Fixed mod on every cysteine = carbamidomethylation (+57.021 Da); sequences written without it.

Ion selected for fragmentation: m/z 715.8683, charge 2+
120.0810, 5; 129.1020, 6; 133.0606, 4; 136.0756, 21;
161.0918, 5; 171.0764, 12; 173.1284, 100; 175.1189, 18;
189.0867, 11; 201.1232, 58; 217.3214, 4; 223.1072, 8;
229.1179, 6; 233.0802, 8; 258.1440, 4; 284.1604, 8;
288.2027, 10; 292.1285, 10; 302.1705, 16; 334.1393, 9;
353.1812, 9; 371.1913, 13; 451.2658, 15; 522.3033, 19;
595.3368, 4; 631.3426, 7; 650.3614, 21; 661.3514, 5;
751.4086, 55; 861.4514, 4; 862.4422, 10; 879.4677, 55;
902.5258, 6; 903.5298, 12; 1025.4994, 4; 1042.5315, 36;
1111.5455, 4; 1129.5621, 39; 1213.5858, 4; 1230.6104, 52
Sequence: SITSYQTQAYLR, probability 99%
Chemical formula: C63H99N17O21; Mass error: +1.3 ppm; From protein: Mitochondrial carrier (A0A0F7SEG4); Organism: Phaffia rhodozyma; Measured neutral mass: 1429.722 Da
Assigned peaks:
  136.08 immonium Y
  161.09 int. TS-28
  171.08 int. TS-18
  173.13 a_2
  175.12 y_1
  189.09 int. TS
  201.12 b_2
  284.16 b_3-18
  288.20 y_2
  292.13 int. YQ
  302.17 b_3
  371.19 b_4-18
  451.27 y_3
  522.30 y_4
  650.36 y_5
  751.41 y_6
  861.45 y_7-18
  862.44 y_7-17
  879.47 y_7
  1025.50 y_8-17
  1042.53 y_8
  1111.55 y_9-18
  1129.56 y_9
  1213.59 y_10-17
  1230.61 y_10

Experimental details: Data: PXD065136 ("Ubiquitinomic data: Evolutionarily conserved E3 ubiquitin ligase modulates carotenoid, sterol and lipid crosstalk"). Sample source (organism): Phaffia rhodozyma. The study asks how the E3 ubiquitin ligase PTR1 regulates carotenoid, sterol and lipid metabolism in the astaxanthin-producing yeast Xanthophyllomyces dendrorhous. Ubiquitinated peptides from wild-type strain CBS 6938 cells were compared with those from a PTR1-disrupted mutant. Sample conditions: strain: CBS 6938; material: cells; time: 12 h culture; extract: K-ε-GG ubiquitin remnant peptide enrichment. The protease used was trypsin. Fragmentation: HCD; instrument: Q Exactive HF-X.